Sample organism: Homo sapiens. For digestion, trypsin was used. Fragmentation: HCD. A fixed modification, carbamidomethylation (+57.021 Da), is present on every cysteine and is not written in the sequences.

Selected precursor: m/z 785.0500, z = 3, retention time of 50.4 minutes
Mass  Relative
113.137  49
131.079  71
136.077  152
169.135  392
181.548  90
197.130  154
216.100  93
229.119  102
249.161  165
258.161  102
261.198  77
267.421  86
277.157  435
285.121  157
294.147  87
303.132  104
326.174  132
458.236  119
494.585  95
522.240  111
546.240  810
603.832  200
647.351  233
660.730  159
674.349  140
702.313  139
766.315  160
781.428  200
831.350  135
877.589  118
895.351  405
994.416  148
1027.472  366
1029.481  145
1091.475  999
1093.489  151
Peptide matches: {"SNTYILINTLEPVEEDAEM[+15.9949]R": 0.90}
PTMs: oxidation on M19
Explained intensity: 74%
Protein: Non-structural maintenance of chromosomes element 3 homolog (NSMCE3, Q96MG7)
Position in protein: 149-168
Taxon: Homo sapiens
Observed mass: 2352.128 Da
Interpreted peaks: 522.240 y4; 766.315 y6; 895.351 y7; 994.416 y8; 1091.475 y9; 546.240 y9(2+); 303.132 b3; 458.236 y4-CH4SO; 702.313 y6-CH4SO; 831.350 y7-CH4SO; 1027.472 y9-CH4SO; 285.121 b3-H2O; 674.349 b6-H2O; 169.135 internal-PV-CO; 197.130 internal-PV; 216.100 internal-NT; 229.119 internal-VE; 249.161 internal-YI-CO; 277.157 internal-YI; 326.174 internal-EPV; 136.077 immonium Y